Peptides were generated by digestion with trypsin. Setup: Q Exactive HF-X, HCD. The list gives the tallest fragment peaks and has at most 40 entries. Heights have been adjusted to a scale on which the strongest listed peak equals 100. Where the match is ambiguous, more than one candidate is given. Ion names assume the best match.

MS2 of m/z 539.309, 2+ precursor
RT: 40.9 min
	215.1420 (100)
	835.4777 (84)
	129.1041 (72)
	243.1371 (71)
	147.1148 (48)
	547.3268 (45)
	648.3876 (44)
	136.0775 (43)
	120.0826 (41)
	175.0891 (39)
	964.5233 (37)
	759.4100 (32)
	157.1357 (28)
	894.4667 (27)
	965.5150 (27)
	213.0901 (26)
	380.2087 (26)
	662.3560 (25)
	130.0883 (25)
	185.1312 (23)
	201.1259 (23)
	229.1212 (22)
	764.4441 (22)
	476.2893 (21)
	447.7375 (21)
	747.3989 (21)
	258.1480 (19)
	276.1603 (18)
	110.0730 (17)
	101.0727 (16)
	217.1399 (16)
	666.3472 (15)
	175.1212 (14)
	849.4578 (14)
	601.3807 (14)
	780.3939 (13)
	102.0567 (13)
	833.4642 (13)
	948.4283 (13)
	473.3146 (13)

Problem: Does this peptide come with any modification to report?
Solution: No, there is none to report.

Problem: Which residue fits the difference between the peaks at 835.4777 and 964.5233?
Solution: The gap comes to 129.0456. The residue that fits is glutamate (E), residue mass 129.0426.

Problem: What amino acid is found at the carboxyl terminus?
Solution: That is lysine (K).

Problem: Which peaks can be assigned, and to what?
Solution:
- Q immonium, 101.0727
- E immonium, 102.0567
- y1-H2O, 129.1041
- y1-NH3, 130.0883
- Y immonium, 136.0775
- y1, 147.1148
- a2, 215.1420
- b2, 243.1371
- y4, 473.3146
- y5, 601.3807
- y6, 764.4441
- y7, 835.4777
- y8, 964.5233

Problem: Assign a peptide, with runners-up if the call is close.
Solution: IEAYQNLVK (confidence 99%)

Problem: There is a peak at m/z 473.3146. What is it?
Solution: m/z 473.3146 is identified as y4, representing the last 4 residues (NLVK), charge 1+.

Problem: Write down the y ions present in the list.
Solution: y1, y4, y5, y6, y7 and y8.